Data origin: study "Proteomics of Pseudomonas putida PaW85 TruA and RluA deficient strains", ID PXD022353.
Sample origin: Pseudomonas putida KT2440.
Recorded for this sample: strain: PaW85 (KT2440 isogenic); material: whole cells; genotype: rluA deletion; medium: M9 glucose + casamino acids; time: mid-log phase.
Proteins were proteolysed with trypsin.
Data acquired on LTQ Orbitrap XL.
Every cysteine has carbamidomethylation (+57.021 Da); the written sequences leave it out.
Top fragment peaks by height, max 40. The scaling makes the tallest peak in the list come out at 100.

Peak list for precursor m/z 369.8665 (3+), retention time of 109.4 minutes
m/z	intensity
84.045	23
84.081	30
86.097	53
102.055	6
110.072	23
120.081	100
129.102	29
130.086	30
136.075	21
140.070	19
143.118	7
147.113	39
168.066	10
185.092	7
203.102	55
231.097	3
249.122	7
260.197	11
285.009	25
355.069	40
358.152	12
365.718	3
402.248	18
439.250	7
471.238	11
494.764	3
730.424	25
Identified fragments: y1 = 147.113, y2 = 260.197, y6 = 730.424, y6^2 = 365.718, y7^2 = 439.250, b2 = 231.097, y1-H2O = 129.102, y1-NH3 = 130.086, y8-H2O^2 = 494.764, a2 = 203.102, int(GYH) = 358.152, int(GYHL) = 471.238, immonium E-H2O = 84.045, immonium K-NH3 = 84.081, immonium L/I = 86.097, immonium E = 102.055, immonium H = 110.072, immonium F = 120.081, immonium Y = 136.075
Assignment: TEFGYHLIK (confidence 0.99)
Mods: none | Chemical formula: C53H78N12O14 | Error: +1.5 ppm | Intensity explained: 78% | Backbone bonds with an ion: 4 of 8 | From protein: Periplasmic chaperone PpiD (PP_2304, Q88KI6) | Residues: 350-358 | Protein's organism: Pseudomonas putida | Neutral mass: 1106.578 Da | Order not fixed by the main ion series: T1-E2, G4-L7